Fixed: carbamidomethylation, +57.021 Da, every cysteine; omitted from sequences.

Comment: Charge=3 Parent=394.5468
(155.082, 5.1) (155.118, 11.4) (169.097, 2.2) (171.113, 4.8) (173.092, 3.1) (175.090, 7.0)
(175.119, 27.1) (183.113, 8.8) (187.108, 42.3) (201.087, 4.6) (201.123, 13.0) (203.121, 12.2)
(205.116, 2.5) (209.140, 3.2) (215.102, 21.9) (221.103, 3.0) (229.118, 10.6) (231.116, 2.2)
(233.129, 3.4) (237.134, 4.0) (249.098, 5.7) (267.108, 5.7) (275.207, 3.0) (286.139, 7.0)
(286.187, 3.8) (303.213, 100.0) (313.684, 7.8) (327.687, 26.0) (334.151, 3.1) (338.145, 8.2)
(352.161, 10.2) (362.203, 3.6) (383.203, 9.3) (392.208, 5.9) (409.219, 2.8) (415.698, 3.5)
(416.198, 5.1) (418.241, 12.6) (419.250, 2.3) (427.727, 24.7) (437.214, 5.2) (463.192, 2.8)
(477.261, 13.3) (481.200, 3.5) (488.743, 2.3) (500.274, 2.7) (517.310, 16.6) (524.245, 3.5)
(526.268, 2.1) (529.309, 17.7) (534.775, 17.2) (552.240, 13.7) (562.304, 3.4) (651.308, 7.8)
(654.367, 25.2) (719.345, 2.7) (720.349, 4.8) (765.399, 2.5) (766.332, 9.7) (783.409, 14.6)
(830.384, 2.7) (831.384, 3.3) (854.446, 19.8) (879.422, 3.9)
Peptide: IDVAEHVDKR
Probability correct: 99%
Other contenders: none close
Mods: none | Formula: C50H84N16O17 | Monoisotopic mass: 1180.6200 Da | Protein: 3-oxoacyl-[acyl-carrier-protein] synthase 1 (fabB, Q5LKE1) | Observed mass: 1180.619 Da | Order not shown by the fragments: none
Fragment annotation: y1 175.119, y2 303.213, y3 418.241, y4 517.310, y5 654.367, y5^2 327.687, y6 783.409, y6^2 392.208, y7 854.446, y7^2 427.727, y8^2 477.261, y9^2 534.775, b2 229.118, b8 879.422, y2-NH3 286.187, y6-H2O 765.399, y6-H2O^2 383.203, a2 201.123, int(VA) 171.113, int(AE-CO) 173.092, int(DV-CO) 187.108, int(AE) 201.087, int(HV-CO) 209.140, int(DV) 215.102, int(HV) 237.134, int(EH-H2O) 249.098, int(EH) 267.108, int(DVA) 286.139, int(AEH) 338.145, int(HVD) 352.161, int(VAEH) 437.214, int(EHVD) 481.200

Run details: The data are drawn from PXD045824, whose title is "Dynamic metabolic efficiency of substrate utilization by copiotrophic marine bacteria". The study's record names Alteromonas macleodii and Ruegeria pomeroyi DSS-3. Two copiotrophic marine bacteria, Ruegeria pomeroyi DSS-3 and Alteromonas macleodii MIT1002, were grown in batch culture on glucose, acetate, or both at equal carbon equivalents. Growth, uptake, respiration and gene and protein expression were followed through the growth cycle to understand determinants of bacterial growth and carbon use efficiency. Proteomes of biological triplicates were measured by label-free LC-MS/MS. Experimental condition: strain: DSS-3; material: cells; medium: acetate. The digest was prepared with trypsin. Data were collected on Orbitrap Fusion.